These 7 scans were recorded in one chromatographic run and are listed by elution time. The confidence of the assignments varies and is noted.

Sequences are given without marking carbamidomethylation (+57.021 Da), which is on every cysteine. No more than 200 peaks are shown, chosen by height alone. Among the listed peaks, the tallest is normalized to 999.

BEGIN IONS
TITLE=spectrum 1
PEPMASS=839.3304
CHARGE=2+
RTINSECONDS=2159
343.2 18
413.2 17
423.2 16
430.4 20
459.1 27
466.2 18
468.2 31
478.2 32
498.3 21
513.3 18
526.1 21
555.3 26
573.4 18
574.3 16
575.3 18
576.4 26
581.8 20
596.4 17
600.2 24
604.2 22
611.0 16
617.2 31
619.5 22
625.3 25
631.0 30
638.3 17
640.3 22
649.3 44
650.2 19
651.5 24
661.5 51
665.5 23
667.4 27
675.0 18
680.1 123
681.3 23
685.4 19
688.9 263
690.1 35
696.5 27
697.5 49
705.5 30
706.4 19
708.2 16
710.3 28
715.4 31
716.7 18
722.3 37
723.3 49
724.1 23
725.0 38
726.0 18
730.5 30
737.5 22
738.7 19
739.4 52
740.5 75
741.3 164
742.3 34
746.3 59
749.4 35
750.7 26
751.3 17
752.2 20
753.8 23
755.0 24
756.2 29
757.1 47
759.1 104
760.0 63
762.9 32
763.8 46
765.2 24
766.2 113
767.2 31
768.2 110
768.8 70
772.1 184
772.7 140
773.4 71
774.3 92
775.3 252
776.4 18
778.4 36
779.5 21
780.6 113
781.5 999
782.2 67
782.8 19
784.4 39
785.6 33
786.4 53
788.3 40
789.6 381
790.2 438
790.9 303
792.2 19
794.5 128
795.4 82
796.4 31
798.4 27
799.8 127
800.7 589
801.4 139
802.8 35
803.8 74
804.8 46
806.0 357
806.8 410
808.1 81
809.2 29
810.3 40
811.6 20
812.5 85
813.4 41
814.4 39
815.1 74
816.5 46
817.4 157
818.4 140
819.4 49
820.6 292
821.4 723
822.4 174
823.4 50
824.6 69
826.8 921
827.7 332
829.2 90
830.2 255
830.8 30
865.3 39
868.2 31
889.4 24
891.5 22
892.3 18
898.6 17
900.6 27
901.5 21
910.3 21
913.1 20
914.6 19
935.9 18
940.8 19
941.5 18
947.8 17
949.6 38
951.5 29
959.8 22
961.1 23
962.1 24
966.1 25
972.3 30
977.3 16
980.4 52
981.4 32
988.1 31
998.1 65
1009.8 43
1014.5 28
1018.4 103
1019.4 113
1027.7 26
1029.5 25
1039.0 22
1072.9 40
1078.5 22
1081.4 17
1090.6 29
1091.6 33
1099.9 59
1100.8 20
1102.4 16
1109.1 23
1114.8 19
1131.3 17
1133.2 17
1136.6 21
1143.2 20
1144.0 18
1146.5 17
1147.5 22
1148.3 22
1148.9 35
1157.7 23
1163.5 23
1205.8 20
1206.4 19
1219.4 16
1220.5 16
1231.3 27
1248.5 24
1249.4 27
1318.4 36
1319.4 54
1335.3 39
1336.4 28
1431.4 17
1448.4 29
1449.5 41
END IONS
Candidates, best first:
  TQLS[Phospho]TSDSEGNSDEK [60%]
  TQLST[Phospho]SDSEGNSDEK [15%]
  TQLSTS[Phospho]DSEGNSDEK [10%]
The site of the modification is ambiguous.
Measured neutral mass: 1676.646 Da
Peak identities, taking the likeliest candidate: y4 478.2, b5-H3PO4 513.3, b6-H3PO4 600.2, y6 649.3, y6 iso1 650.2, b6-H2O 680.1, b7-H3PO4 715.4, y7 778.4, y7 iso1 779.5, precursor-H3PO4++ 790.2, precursor-H2O++ 830.2, y8 865.3, y9 980.4, y9 iso1 981.4, b9 1029.5

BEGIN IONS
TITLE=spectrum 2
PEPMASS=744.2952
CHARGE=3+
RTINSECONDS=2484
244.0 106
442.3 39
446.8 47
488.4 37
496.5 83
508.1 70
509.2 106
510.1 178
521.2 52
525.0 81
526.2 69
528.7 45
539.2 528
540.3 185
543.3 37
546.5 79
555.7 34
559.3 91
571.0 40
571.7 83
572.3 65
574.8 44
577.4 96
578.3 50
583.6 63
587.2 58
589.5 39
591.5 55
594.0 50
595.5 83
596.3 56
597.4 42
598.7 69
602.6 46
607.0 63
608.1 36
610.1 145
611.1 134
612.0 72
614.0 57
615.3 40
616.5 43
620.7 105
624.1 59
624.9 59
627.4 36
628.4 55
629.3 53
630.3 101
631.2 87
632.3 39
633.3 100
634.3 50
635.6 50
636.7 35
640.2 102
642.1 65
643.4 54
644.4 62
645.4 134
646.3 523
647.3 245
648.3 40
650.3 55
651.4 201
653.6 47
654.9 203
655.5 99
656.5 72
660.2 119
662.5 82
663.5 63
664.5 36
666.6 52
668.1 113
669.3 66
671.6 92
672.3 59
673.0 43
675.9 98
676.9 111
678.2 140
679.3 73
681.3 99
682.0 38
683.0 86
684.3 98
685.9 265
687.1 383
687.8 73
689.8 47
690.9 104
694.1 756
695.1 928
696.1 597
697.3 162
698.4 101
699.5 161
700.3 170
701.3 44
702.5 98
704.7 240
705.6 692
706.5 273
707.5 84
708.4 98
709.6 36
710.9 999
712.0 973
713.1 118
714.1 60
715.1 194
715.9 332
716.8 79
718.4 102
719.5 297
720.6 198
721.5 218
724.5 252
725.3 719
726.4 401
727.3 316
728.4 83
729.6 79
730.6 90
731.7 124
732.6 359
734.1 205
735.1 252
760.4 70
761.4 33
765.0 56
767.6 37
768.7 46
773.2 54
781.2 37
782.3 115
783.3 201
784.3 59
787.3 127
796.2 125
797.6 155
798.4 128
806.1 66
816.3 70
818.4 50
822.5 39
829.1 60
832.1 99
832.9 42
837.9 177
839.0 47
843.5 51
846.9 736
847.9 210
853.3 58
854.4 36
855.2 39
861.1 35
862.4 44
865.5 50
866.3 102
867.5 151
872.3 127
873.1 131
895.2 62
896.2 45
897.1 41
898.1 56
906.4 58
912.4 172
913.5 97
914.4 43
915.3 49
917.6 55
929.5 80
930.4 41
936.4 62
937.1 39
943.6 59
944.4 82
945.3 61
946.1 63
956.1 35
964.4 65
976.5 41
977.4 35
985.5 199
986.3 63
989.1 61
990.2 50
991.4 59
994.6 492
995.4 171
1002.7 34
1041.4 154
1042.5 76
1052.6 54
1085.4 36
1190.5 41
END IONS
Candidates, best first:
  DGAHSGDPNS[Phospho]ATEEDEPPTPK [75%]
  DGAHSGDPNSAT[Phospho]EEDEPPTPK [15%]
  DGAHS[Phospho]GDPNSATEEDEPPTPK [10%]
The site of the modification is ambiguous.
Measured neutral mass: 2229.864 Da
Peak identities, taking the likeliest candidate: b3 or y2 244.0, y4 442.3, b11-H3PO4++ 496.5, y5 539.2, y5 iso1 540.3, y10++ 571.7, b7 640.2, b13-H2O++ or y6-NH3 651.4, b13++ 660.2, b14-H3PO4++ 675.9, y19+++ 687.1, y12++ 690.9, b14-H2O++ 715.9, b15++ 782.3, y7 783.3, y7 iso1 784.3, b16++ 846.9, y8 912.4, y8 iso1 913.5, b11-H3PO4 991.4, y18++ or b19++ 994.6, y9 1041.4, y9 iso1 1042.5

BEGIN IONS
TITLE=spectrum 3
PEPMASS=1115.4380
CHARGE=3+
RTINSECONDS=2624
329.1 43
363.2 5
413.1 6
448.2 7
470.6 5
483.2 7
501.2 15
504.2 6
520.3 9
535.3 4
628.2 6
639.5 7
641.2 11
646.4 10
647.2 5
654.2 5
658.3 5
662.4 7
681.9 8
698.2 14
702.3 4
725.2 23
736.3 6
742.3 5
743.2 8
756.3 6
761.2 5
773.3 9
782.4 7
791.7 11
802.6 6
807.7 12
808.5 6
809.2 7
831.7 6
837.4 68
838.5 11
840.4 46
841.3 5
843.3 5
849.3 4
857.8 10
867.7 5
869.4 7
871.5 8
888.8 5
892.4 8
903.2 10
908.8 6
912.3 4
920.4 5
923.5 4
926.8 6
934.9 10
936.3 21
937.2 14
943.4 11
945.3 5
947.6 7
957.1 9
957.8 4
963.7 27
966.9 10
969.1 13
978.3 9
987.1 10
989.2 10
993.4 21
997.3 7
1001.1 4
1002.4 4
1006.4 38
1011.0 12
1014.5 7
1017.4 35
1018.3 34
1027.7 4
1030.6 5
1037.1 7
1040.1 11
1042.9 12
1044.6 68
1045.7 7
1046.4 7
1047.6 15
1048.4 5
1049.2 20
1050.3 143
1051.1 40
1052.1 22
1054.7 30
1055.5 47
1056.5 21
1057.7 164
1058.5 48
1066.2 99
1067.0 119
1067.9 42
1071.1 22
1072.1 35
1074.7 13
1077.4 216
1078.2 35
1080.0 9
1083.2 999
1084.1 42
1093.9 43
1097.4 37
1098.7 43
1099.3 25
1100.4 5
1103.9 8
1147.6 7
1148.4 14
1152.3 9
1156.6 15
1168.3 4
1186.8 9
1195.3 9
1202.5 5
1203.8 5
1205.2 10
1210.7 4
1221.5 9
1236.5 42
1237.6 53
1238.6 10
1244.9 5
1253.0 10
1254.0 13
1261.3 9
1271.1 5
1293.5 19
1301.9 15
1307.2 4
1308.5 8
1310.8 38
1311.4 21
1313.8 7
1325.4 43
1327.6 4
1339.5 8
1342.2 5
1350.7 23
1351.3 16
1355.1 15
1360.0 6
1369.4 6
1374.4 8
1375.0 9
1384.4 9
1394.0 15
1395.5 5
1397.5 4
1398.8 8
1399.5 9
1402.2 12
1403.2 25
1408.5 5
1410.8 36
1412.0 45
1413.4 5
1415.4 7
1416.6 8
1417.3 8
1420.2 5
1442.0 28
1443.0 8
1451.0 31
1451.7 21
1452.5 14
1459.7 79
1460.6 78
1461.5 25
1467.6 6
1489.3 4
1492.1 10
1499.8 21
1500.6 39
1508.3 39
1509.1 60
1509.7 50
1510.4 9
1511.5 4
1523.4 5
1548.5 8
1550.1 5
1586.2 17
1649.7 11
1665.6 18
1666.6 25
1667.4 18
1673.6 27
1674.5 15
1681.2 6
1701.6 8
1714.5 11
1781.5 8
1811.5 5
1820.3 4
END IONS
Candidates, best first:
  LSLQHTQQNADGQEDGES[Phospho]ERNSDGS[Phospho]GDPGR [40%]
  LSLQHTQQNADGQEDGES[Phospho]ERNS[Phospho]DGSGDPGR [30%]
  LSLQHTQQNADGQEDGESERNS[Phospho]DGS[Phospho]GDPGR [10%]
The site of the modification is ambiguous.
Measured neutral mass: 3343.292 Da
Peak identities, taking the likeliest candidate: y3 329.1, y7 725.2, b8 936.3, b8 iso1 937.2, b9 1050.3, b9 iso1 1051.1, y19++ 1054.7, b29+++ 1057.7, b19-NH3++ 1066.2, precursor-H3PO4+++ 1083.2, y11-H3PO4 1099.3, y11-H3PO4 iso1 1100.4, b11 1236.5, b23++ 1310.8, y26-H3PO4++ 1403.2, b26-H2O++ 1442.0, b26++ 1451.0, b27-H3PO4++ 1459.7

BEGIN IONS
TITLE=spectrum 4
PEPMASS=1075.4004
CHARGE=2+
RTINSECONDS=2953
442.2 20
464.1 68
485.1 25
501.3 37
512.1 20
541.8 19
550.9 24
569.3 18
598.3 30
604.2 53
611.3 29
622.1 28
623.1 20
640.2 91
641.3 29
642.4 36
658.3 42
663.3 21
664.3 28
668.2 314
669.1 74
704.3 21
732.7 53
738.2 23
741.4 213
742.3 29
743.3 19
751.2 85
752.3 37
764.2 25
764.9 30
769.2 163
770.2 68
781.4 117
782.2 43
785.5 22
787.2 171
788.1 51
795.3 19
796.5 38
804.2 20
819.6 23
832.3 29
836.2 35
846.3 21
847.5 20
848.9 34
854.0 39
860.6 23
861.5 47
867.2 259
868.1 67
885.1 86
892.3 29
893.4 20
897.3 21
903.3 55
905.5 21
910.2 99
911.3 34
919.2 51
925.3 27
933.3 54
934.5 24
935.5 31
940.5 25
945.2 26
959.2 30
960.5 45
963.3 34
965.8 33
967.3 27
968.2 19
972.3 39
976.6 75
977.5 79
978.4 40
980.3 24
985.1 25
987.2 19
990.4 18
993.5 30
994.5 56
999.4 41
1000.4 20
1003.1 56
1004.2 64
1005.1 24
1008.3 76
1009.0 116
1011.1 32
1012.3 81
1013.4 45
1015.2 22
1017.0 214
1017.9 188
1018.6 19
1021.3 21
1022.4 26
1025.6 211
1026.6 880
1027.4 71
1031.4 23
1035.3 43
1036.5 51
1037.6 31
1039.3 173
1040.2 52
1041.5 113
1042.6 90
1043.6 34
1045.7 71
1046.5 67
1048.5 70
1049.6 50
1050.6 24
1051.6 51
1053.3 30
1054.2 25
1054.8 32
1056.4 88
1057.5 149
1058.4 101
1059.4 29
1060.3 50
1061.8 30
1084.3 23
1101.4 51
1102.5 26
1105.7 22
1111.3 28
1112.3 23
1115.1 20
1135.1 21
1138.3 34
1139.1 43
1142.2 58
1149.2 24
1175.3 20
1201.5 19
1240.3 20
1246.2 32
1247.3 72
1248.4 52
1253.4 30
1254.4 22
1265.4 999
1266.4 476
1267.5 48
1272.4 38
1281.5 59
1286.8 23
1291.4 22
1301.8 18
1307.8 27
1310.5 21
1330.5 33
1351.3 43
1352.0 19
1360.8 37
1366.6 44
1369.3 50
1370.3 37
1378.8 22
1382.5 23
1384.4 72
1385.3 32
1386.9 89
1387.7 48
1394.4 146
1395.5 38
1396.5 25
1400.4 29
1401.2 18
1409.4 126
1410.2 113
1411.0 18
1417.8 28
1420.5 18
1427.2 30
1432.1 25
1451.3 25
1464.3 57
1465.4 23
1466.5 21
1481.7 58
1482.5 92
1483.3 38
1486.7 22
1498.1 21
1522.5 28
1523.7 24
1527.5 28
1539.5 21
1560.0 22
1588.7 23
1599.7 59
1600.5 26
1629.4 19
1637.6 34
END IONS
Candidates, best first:
  ESES[Phospho]DQEPEEEIGM[Oxidation]TSEK [60%]
  ES[Phospho]ESDQEPEEEIGM[Oxidation]TSEK [40%]
The site of the modification is ambiguous.
Measured neutral mass: 2148.786 Da
Peak identities, taking the likeliest candidate: y4 464.1, y6 668.2, y6 iso1 669.1, y7 781.4, y7 iso1 782.2, b7-H3PO4 787.2, b7-H3PO4 iso1 788.1, b7-H2O 867.2, b7 885.1, y8 910.2, y8 iso1 911.3, precursor-H3PO4++ 1026.6, y9 1039.3, y9 iso1 1040.2, b9 1111.3, b9 iso1 1112.3, b10 1240.3, y11 1265.4, y11 iso1 1266.4, b11-H2O 1351.3, b11 1369.3, b11 iso1 1370.3, b12-H3PO4 1384.4, b12-H3PO4 iso1 1385.3, y12 1394.4, y12 iso1 1395.5, b12-H2O 1464.3, b12 1482.5, b13 1539.5, y14 1637.6

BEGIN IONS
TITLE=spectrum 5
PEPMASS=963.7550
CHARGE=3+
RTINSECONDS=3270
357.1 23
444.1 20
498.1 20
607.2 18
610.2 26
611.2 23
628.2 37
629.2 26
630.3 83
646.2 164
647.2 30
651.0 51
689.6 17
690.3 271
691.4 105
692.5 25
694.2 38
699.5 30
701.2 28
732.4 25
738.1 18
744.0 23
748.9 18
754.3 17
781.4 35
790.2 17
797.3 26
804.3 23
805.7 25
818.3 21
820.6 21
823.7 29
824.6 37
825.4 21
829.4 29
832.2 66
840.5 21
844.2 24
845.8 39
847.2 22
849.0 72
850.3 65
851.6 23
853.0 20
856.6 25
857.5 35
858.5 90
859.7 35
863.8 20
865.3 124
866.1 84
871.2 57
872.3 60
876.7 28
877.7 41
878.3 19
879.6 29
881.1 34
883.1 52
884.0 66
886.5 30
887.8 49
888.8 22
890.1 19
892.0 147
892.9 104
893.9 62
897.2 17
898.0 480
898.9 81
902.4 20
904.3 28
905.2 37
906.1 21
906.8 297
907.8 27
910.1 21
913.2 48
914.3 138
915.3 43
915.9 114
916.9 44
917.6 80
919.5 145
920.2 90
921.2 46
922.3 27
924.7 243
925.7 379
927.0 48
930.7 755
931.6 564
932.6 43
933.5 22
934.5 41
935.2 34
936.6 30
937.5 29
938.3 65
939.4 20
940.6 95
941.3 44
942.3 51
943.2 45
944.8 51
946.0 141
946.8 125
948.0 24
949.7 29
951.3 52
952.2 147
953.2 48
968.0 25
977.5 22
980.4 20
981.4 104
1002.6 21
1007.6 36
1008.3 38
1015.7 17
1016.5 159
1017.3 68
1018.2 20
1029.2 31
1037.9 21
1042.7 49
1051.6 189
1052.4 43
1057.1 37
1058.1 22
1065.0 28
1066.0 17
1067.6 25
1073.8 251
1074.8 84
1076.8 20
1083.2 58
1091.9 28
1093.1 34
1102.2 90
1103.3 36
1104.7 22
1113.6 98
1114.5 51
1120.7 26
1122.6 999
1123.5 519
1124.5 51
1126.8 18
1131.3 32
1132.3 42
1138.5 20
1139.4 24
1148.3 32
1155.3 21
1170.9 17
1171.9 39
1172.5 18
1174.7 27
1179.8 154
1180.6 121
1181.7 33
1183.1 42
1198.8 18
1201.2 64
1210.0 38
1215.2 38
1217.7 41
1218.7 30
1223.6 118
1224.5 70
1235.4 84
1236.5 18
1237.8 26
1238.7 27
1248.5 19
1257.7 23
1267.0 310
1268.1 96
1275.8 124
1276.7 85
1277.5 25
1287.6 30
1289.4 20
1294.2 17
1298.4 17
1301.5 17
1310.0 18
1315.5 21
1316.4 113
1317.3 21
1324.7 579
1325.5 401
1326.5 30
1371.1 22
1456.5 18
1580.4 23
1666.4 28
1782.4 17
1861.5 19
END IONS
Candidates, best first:
  LQDSSDPDTGSEEEVSSRLS[Phospho]PPHSPR [80%]
  LQDSSDPDTGSEEEVSS[Phospho]RLSPPHSPR [5%]
  LQDSSDPDTGSEEEVS[Phospho]SRLSPPHSPR [5%]
The site of the modification is ambiguous.
Measured neutral mass: 2888.243 Da
Peak identities, taking the likeliest candidate: b3 357.1, b6 646.2, b6 iso1 647.2, y6 690.3, y6 iso1 691.4, b8 858.5, b8 iso1 859.7, precursor-H3PO4+++ 930.7, y18++ or b10 1016.5, b20-H3PO4++ 1051.6, y19++ or y20-H3PO4++ 1073.8, y20-H2O++ 1113.6, y20++ 1122.6, y21++ 1179.8, y22++ 1223.6, y23++ 1267.0, y24-H3PO4++ 1275.8, y24++ 1324.7

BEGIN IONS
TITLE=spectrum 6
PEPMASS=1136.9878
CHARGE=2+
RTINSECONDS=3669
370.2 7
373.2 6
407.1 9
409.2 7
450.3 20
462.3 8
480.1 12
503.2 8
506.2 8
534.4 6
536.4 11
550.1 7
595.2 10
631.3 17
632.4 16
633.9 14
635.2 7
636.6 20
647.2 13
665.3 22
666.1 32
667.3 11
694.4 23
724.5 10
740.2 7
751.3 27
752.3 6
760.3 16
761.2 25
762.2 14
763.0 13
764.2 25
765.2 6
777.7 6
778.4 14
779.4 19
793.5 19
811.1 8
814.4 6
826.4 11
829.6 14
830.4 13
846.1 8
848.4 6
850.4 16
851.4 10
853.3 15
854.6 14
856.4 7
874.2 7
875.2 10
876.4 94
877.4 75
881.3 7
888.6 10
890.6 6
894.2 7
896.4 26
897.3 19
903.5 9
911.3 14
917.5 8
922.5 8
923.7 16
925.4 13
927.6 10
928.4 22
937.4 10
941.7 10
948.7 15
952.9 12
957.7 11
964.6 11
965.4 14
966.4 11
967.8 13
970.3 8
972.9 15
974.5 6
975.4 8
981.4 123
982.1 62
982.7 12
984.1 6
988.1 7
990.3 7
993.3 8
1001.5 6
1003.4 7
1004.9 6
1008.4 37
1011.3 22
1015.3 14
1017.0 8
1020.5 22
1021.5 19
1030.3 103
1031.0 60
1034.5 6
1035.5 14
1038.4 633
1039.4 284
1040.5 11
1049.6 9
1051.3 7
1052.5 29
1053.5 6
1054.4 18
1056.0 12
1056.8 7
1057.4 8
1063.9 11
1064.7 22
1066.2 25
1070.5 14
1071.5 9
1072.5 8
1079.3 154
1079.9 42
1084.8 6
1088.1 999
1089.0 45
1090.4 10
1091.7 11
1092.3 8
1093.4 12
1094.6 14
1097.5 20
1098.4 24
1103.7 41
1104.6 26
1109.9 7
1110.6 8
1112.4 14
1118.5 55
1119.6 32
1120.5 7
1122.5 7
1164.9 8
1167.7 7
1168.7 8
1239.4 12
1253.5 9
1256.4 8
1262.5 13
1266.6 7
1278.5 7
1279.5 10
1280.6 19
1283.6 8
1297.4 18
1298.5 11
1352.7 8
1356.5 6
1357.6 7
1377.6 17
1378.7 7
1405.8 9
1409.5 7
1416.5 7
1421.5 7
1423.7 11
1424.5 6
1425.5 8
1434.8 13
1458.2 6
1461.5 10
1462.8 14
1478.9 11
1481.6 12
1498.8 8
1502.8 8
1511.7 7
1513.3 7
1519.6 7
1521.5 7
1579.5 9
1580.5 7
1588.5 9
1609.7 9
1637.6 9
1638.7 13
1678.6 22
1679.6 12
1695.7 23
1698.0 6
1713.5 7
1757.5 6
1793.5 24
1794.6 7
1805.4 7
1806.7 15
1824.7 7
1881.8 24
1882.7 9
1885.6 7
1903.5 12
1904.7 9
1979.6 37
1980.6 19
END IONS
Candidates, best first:
  RNVPQEES[Phospho]LEDSDVDADFK [95%]
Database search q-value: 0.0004
Measured neutral mass: 2271.961 Da
Peak identities: b4-NH3 450.3, y6 694.4, y8 896.4, y8 iso1 897.3, b17-H2O++ 981.4, y9 1011.3, b8 1020.5, precursor-H3PO4++ 1088.1, b15-H3PO4 1695.7, b17-H3PO4 1881.8, b17-H3PO4 iso1 1882.7, b17 1979.6, b17 iso1 1980.6

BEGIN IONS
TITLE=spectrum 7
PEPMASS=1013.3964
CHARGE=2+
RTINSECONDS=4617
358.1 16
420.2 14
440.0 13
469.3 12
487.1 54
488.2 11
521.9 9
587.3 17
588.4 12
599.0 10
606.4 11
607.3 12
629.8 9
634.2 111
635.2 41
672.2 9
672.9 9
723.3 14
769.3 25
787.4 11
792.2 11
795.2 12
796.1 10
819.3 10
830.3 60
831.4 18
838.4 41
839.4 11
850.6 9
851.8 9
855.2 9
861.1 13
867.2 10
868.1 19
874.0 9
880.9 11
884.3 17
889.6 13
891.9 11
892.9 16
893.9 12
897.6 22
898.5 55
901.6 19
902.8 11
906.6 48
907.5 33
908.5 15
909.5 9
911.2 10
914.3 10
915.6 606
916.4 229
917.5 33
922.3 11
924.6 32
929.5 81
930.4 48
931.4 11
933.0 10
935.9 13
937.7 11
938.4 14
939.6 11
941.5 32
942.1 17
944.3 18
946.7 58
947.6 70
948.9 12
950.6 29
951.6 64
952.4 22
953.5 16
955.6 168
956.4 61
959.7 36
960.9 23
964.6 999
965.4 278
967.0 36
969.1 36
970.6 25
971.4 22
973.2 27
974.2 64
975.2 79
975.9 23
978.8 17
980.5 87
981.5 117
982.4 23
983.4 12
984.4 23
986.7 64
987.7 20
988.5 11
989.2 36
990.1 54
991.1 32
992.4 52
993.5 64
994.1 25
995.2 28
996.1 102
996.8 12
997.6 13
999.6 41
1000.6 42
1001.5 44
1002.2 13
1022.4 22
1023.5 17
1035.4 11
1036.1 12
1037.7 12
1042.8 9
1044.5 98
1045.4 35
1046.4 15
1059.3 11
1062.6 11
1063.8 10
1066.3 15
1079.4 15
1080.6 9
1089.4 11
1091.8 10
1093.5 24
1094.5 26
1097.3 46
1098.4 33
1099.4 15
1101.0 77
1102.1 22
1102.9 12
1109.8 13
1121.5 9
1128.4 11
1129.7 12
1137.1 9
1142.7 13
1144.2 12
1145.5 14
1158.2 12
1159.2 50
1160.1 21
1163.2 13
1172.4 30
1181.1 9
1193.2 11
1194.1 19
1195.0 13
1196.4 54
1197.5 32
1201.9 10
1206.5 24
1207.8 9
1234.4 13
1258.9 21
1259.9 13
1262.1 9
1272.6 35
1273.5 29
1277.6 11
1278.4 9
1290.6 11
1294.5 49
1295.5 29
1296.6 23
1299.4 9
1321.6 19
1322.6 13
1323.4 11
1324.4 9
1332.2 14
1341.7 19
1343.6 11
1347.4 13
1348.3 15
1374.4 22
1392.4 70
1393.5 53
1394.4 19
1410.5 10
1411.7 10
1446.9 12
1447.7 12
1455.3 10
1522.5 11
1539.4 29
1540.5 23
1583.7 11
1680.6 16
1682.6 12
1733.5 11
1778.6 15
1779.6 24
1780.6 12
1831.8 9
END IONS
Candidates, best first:
  GHYEFPVVDDLS[Phospho]S[Phospho]GDTK [90%]
  GHYEFPVVDDLS[Phospho]SGDT[Phospho]K [10%]
The site of the modification is ambiguous.
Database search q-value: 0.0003
Measured neutral mass: 2024.778 Da
Peak identities, taking the likeliest candidate: b4 487.1, b4 iso1 488.2, b5 634.2, b5 iso1 635.2, y7-H3PO4 769.3, b7 830.3, b7 iso1 831.4, b8 929.5, b8 iso1 930.4, precursor-H3PO4++ 964.6, b9 1044.5, b9 iso1 1045.4, y9 1097.3, y10 1196.4, b11 1272.6, b11 iso1 1273.5, y12-H3PO4 1294.5, y12-H2O 1374.4, y12 1392.4, y12 iso1 1393.5

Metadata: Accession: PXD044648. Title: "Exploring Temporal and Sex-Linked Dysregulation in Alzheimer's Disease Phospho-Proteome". Sample species: Mus musculus. Global hippocampal phosphoproteome profiling of the 5XFAD familial Alzheimer's disease mouse model versus wild-type mice across three ages (three, six and nine months) with equal numbers of males and females. These runs belong to the nine-month time point. Hippocampus lysed in 2% SDS with protease/phosphatase inhibitors, FASP digestion with LysC/trypsin, C18 desalting, TiO2 phosphopeptide enrichment; 300 ng injected, randomized; NanoAcquity UPLC with Orbitrap Elite LC-MS/MS. Experimental condition: material: hippocampus; time: 9 months of age; extract: TiO2-enriched phosphopeptides. Proteolysis was carried out with trypsin. Instrument: LTQ Orbitrap Elite, CID. Expect fragment mass errors of up to 0.5 m/z.